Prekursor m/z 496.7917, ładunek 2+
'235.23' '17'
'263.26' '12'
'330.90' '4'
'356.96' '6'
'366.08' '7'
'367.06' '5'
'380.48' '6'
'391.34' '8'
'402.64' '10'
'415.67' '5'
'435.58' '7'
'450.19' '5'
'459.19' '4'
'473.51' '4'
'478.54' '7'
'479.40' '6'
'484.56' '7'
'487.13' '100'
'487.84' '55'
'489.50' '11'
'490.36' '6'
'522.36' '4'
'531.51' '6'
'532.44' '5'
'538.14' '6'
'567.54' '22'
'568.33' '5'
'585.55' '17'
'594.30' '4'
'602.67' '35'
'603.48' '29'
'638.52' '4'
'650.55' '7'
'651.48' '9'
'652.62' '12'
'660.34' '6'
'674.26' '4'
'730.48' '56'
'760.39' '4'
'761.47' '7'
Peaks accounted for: y6 (730.48), prec-H2O^2 (487.84), y5 (602.67), y5-NH3 (585.55), a2 (235.23), b2 (263.26), y4 (489.50), b3 (391.34)
ID: VYKLDLNK
Reliability: low, 45%
Not ruled out: YVQIQITK (very low, 15%)

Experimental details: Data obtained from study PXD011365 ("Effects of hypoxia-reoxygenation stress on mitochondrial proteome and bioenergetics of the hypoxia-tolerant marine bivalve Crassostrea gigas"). Taxonomy: Magallana gigas. The sample: material: gill mitochondria; extract: phosphoprotein-enriched mitochondrial proteins. Enzyme: trypsin. MS2 resolution: low (0.5 m/z tolerance).